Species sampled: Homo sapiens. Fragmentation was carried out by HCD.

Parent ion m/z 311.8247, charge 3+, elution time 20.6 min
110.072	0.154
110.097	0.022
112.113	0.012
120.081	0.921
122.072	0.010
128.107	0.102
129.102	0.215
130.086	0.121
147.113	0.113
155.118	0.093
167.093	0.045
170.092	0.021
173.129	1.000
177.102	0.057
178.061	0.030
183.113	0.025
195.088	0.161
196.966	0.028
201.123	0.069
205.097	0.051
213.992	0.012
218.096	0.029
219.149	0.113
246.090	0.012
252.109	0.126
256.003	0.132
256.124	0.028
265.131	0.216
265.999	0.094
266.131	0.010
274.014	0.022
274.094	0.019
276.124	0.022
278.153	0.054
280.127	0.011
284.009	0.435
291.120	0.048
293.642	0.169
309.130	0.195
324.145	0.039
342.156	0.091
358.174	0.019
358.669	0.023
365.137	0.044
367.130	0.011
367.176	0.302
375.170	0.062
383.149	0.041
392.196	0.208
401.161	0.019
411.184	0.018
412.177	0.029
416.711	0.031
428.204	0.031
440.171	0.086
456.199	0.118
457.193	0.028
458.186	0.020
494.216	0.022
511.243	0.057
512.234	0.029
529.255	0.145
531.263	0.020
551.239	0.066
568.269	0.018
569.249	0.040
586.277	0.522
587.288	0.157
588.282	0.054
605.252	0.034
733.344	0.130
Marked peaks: a2+ (173.129); imm(F) (120.081); y5+ (586.277); y6++ (367.176); y4++ (265.131); y1-H2O+ (129.102); y3+ (392.196); int GHN (309.130); y5++ (293.642); int GH (195.088); imm(H) (110.072); y4+ (529.255); y6+ (733.344); int HN (252.109); y1-NH3+ (130.086); int FGHN (456.199); y1+ (147.113); int FGH (342.156); int GHNM (440.171); b2+ (201.123); y3-NH3+ (375.170); int FG-CO (177.102); y4-H2O+ (511.243); y2+ (278.153); int FG (205.097); int GH-CO (167.093); int HNM (383.149); y5-NH3+ (569.249); y7++ (416.711); int NM-CO (218.096); b2-H2O+ (183.113); int NM (246.090)
Best match: TVFGHNMK
Estimated confidence: very high
Error: -1.7 ppm
Share of listed intensity explained: 74%
Source protein: Synaptotagmin-17 (SYT17, Q9BSW7)
Residues: 409-416
Protein's organism: Homo sapiens